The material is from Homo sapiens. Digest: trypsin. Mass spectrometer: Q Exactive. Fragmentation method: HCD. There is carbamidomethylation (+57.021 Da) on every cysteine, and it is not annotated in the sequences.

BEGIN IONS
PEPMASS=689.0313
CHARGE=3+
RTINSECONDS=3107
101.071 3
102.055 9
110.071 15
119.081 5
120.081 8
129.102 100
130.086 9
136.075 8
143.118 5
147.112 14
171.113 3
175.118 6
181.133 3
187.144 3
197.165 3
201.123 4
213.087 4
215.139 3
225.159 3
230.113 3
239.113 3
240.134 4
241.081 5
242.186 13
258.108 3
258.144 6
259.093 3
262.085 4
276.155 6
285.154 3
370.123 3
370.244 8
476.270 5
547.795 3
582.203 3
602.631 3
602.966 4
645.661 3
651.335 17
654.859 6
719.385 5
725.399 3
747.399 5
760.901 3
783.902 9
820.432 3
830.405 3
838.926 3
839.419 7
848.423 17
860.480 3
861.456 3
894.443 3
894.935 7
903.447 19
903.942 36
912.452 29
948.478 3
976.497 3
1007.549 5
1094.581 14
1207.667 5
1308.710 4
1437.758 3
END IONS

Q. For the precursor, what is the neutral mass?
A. It comes to 2064.072 Da, via (m/z − 1.00728) × 3.

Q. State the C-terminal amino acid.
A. K, that is, lysine.

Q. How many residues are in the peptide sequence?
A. 17 residues.

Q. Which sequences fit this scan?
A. LKQEEETLSFIRDSLEK - 99%

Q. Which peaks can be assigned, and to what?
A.
101.071  imm. Q
102.055  imm. E
120.081  imm. F
129.102  y1-H2O
130.086  y1-NH3
147.112  y1
187.144  int. TL-CO
201.123  int. LS
215.139  int. TL
225.159  b2-NH3
230.113  int. QE-CO
241.081  int. EE-H2O
242.186  b2
258.108  int. QE
258.144  y2-H2O
259.093  int. EE
276.155  y2
370.244  b3
476.270  y4
547.795  y9++
651.335  b11-NH3++
654.859  y11++
719.385  y12++
747.399  y6
783.902  y13++
830.405  b14-NH3++
838.926  b14++
839.419  y14-H2O++
848.423  y14++
860.480  y7
903.447  y15-H2O++
903.942  y15-NH3++
912.452  y15++
976.497  y16++
1007.549  y8
1094.581  y9
1207.667  y10
1308.710  y11
1437.758  y12

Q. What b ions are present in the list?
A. b2, b3 and b14.

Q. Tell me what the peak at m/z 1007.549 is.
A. The peak at m/z 1007.549 comes from y8, that is, the last 8 residues (FIRDSLEK), charge 1+.

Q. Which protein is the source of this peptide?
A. Exocyst complex component 7 (EXOC7, Q9UPT5), residues 18 to 34.